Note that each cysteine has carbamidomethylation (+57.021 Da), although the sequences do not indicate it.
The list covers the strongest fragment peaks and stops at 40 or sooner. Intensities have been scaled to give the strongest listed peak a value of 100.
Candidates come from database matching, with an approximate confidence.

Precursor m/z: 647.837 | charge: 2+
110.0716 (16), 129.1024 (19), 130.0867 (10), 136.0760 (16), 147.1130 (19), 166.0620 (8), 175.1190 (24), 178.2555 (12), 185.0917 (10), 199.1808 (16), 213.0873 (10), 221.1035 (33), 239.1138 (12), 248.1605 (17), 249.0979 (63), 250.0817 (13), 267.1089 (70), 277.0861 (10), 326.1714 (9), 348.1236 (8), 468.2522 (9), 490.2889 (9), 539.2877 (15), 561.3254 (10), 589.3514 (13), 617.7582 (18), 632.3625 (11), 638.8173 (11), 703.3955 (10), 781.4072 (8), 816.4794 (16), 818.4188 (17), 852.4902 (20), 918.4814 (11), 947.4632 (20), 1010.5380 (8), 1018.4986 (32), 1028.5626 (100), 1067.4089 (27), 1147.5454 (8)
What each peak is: 147.11 [y1 +K], 248.16 [y2 +T], 490.29 [y4 +LE], 561.33 [y5 +A], 632.36 [y6 +A], 703.40 [y7 +A], 816.48 [y8 +L], 1028.56 [y10 +PD], 267.11 [b2 +EH], 129.10 [y1-H2O], 130.09 [y1-NH3], 249.10 [b2-H2O], 239.11 [a2], 185.09 [int. PD-CO], 213.09 [int. PD], 326.17 [int. PDL], 110.07 [imm. H]
Candidate peptides: {"EHPDLAAALETK": "very strong, 99%"}
Calculated mass: 1293.6565 Da | Explained intensity: 54% | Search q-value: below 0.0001 | Source protein: Protein RecA (recA, Q2RJJ6) | Protein's organism: Moorella thermoacetica | Precursor neutral mass: 1293.659 Da
Likely co-fragmented peptide: M(+15.99)EAENDLMAVR, charge 2, m/z 647.79; its peaks: 175.12 [y1], 277.09 [b2], 348.12 [b3], 589.35 [y5], 818.42 [y7], 947.46 [y8], 1018.50 [y9], 1147.55 [y10]

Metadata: Sample organism: Moorella thermoacetica ATCC 39073. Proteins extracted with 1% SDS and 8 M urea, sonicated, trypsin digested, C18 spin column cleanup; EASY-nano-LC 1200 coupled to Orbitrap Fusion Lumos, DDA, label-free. Sample conditions: strain: ATCC 39073. Digestion protease: trypsin. For these measurements the instrument was Orbitrap Fusion Lumos and fragmentation was done by HCD.